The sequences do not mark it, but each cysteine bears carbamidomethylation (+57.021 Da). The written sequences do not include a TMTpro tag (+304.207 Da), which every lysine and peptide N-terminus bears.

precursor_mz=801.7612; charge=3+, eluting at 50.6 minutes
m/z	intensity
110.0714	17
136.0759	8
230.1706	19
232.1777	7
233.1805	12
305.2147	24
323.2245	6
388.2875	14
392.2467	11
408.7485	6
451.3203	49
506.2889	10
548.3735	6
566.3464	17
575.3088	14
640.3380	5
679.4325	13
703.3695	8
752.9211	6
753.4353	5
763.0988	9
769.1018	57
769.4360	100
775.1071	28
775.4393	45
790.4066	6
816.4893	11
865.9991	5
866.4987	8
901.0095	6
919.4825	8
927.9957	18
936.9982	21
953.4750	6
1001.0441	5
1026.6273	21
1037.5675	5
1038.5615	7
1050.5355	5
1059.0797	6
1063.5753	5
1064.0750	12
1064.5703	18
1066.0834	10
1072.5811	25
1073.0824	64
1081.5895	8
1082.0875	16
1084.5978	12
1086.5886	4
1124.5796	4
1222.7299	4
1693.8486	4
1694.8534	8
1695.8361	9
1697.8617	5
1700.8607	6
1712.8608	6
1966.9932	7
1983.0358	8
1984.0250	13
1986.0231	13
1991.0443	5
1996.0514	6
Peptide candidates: {"SNS(+79.97)QSYIGRPIHLDK": "probable"}
Calculated monoisotopic mass: 2402.2605 Da
Precursor mass error: +0.5 ppm
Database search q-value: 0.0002
From protein: Serine/threonine-protein kinase D1 (PRKD1, Q15139)
Residues: 247-261
Taxon: Homo sapiens
Precursor neutral mass: 2402.262 Da
Peaks accounted for: Imm-H 110.0714, Imm-Y 136.0759, cleaved tag 305.2147, b1 392.2467, y4++ 408.7485, y1 451.3203, b2 506.2889, y2 566.3464, b3-H3PO4 575.3088, b9-H3PO4++ 640.3380, y3 679.4325, b4-H3PO4 703.3695, prec-H3PO4+++ 769.1018, prec-H3PO4+++ isotope 769.4360, b5-H3PO4 790.4066, y4 816.4893, y12++ 865.9991, y12++ isotope 866.4987, b14-H3PO4++ 927.9957, y6 1026.6273, y8-NH3 1222.7299

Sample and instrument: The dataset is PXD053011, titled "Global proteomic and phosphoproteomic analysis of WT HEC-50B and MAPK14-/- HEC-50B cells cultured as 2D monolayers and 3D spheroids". Species of origin: Homo sapiens. Sample conditions: strain: HEC-50B; material: cells; time: 12 days culture; extract: phosphopeptides (Fe-NTA enrichment); mixed conditions: wild type and MAPK14 knockout, 2D monolayer and 3D spheroid; fraction: 3. Digestion enzyme: trypsin. How were the spectra acquired? On Orbitrap Exploris 480, using HCD.